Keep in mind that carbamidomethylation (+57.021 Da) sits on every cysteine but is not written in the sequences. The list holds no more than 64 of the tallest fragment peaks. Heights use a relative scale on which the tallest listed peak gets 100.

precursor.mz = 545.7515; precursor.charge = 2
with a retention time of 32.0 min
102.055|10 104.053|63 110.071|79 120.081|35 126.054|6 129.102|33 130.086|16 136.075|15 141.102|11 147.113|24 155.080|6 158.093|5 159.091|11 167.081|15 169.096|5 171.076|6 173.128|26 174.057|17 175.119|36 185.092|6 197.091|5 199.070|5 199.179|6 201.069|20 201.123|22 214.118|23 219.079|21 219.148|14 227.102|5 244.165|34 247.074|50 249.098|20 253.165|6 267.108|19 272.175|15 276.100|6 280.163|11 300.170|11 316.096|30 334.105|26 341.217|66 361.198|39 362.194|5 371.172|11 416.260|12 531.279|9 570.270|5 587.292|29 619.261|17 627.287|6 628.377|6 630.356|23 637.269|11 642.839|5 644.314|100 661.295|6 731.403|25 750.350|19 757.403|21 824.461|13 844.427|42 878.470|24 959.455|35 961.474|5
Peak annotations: y5 at 644.314, imm. M at 104.053, b2 at 247.074, y7 at 844.427, y2 at 361.198, y1 at 175.119, y8 at 959.455, b3-H2O at 316.096, y4 at 587.292, b3 at 334.105, y6 at 757.403, a2 at 219.079, imm. W at 159.091, imm. E at 102.055, y5-NH3 at 627.287, y1-NH3 at 158.093, y4-NH3 at 570.270
Best hit: MDSLGPEWR
Reliability: 99%
Modified residues: none
Formula: C47H71N13O15S
Calculated mass: 1089.4913 Da
Bond coverage: 7 of 8
Taxon: Homo sapiens
Precursor neutral mass: 1089.488 Da
Residues the ladder does not order: P6-E7

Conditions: Sample from Homo sapiens. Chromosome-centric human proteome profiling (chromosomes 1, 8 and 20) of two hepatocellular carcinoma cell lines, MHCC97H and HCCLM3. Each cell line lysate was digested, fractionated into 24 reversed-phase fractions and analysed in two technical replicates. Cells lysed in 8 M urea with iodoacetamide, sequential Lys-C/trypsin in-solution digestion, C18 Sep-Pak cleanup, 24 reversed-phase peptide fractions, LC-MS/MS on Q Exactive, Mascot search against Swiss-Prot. Conditions of this sample: run type: fraction series; strain: HCCLM3; material: cells; health: hepatocellular carcinoma; method: Q Exactive, data-dependent LC-MS/MS. Fragmented using HCD.